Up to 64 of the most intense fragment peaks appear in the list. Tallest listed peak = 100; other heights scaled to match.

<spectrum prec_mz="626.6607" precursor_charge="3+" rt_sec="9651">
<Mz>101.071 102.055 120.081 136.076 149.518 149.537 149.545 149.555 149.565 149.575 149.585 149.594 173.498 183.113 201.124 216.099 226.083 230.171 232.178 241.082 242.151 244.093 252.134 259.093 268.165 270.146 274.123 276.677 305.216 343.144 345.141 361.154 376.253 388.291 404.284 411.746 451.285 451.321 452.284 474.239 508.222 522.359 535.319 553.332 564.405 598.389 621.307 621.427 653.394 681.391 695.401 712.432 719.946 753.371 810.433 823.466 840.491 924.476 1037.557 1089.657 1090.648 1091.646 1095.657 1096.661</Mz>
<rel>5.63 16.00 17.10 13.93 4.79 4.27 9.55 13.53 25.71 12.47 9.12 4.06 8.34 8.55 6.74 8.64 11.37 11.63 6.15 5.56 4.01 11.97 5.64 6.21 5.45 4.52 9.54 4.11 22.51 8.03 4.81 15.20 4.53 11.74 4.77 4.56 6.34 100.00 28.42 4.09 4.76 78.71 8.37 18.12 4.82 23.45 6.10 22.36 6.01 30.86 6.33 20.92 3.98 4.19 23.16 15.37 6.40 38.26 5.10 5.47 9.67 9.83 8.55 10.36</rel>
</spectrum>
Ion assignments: 102.055 is immonium E, 120.081 is immonium F, 136.076 is immonium Y, 274.123 is b2, 305.216 is intact tag, 343.144 is b3-H2O, 345.141 is internal-TNE, 361.154 is b3, 451.321 is y1, 474.239 is b4, 508.222 is internal-C[Carbamidomethyl]SLF, 522.359 is y2, 621.307 is b5, 621.427 is y3
Rank 1: LC[Carbamidomethyl]SLFYTNEEVAK[TMTpro]
Probability: 0.99
Modified residues: carbamidomethylation on C2 and a TMTpro tag on K13 | Molecular formula: C78[13C]7H133N17[15N]2O26S | Share of listed intensity explained: 38% | Bonds covered: 7 of 12 | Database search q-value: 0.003 | Measured neutral mass: 1876.960 Da | Residues the ladder does not order: L1-C2, Y6-E10

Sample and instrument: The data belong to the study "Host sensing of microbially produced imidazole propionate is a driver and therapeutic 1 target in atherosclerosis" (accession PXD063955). This sample is of Mus musculus origin. Protein digestion was performed with trypsin. Instrument and fragmentation method: Orbitrap Fusion, HCD.